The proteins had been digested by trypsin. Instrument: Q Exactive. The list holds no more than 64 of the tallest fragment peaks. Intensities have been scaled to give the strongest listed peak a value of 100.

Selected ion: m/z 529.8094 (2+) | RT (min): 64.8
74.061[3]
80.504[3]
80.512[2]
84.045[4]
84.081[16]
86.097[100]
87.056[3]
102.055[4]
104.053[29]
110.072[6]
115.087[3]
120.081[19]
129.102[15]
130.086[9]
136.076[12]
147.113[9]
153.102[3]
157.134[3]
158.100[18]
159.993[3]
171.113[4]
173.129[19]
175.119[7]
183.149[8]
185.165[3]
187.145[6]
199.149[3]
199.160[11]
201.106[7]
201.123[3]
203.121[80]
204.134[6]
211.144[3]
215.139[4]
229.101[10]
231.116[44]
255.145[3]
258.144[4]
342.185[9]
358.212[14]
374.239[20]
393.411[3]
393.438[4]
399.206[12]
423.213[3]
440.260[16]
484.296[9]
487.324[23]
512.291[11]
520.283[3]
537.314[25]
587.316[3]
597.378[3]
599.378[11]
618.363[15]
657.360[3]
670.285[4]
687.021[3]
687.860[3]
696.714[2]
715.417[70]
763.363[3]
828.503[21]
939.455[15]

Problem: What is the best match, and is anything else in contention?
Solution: MVLPMLGLGK
Match probability: 99%
Other contenders: none

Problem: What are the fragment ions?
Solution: 147.113 y1 | 204.134 y2 | 374.239 y4 | 487.324 y5 | 618.363 y6 | 715.417 y7 | 358.212 y7^2+ | 828.503 y8 | 231.116 b2 | 129.102 y1-H2O | 130.086 y1-NH3 | 203.121 a2 | 171.113 int LG | 183.149 int LP-CO | 201.106 int PM-CO | 211.144 int LP | 229.101 int PM | 342.185 int LPM | 399.206 int PMLG | 512.291 int PMLGL | 84.081 immonium K-NH3 | 86.097 immonium L/I | 104.053 immonium M